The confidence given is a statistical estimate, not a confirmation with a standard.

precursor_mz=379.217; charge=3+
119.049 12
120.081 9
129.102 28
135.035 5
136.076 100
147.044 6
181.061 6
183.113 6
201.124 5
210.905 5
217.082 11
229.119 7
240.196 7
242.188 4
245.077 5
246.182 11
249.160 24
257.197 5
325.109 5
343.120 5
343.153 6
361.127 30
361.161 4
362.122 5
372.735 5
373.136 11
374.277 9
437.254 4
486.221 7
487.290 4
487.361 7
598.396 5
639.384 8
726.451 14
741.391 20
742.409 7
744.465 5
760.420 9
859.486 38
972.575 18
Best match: YLDEQIKKV, 0.99
Formula: C52H86N12O16
Theoretical neutral mass: 1134.6285 Da
Share of listed intensity explained: 61%
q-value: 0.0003
From protein: Kinesin-like protein KIF13A (KIF13A, Q9H1H9)
Protein positions: 1108-1116
Observed mass: 1134.629 Da
Labelled peaks: immonium Y 136.076; int(LD-CO) 201.124; int(DE-CO) 217.082; int(LD) 229.119; int(IK) 242.188; int(DE) 245.077; y2+ 246.182; a2+ 249.160; int(KK) 257.197; y6++ 372.735; int(DEQ) 373.136; y3+ 374.277; int(LDEQ) 486.221; y4+ 487.361; y5-NH3+ 598.396; y6-H2O+ 726.451; y6+ 744.465; y7+ 859.486; y8+ 972.575

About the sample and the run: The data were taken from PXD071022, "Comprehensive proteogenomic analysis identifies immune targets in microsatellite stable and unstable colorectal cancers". The sample was prepared from Homo sapiens. Experimental condition: material: primary tumor tissue (colon); clinical group: colorectal adenocarcinoma; extract: HLA class I peptides (W6/32 immunoprecipitation). Measurement was carried out with no protease digestion. The instrument was Orbitrap Ascend.